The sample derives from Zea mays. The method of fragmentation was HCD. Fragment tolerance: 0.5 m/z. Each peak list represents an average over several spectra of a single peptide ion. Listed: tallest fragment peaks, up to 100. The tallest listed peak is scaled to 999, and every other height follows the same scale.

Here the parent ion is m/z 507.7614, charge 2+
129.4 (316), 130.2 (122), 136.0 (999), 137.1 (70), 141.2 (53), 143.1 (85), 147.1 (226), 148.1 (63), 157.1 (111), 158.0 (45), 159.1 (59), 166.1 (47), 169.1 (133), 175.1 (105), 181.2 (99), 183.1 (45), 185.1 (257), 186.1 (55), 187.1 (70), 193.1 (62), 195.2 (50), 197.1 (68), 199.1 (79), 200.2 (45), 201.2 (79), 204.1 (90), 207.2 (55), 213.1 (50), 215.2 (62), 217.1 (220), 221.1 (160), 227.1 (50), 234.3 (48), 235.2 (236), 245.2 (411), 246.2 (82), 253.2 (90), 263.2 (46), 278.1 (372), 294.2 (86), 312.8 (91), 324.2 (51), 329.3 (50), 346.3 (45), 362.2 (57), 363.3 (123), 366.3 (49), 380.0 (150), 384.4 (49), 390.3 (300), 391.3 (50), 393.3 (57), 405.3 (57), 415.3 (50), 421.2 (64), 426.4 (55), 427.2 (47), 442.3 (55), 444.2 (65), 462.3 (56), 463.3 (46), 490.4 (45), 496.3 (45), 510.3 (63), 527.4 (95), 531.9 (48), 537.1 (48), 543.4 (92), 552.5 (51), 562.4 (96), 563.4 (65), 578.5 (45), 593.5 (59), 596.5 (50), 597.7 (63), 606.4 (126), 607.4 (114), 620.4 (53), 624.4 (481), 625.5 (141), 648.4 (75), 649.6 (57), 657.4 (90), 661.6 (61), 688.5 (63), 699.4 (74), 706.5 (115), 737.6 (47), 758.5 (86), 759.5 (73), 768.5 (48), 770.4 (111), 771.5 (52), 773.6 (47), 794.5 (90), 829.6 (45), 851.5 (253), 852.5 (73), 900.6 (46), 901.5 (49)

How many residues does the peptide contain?
Length: 9 residues.

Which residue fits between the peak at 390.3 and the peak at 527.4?
The spacing comes out at 137.1. That corresponds to histidine (H), residue mass 137.1.

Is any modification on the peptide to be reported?
Nope.

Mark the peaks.
147.1 y_1 | 204.1 y_2 | 390.3 y_3 | 527.4 y_4 | 624.4 y_5 | 312.8 y_5²⁺ | 794.5 y_7 | 851.5 y_8 | 221.1 b_2 | 278.1 b_3 | 391.3 b_4 | 187.1 y_2-NH3 | 510.3 y_4-NH3 | 193.1 a_2 | 363.3 a_4 | 159.1 W immonium | 625.5 y_5 iso1 | 852.5 y_8 iso1

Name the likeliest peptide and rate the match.
YGGLPHWGK
Confidence: confident, 99%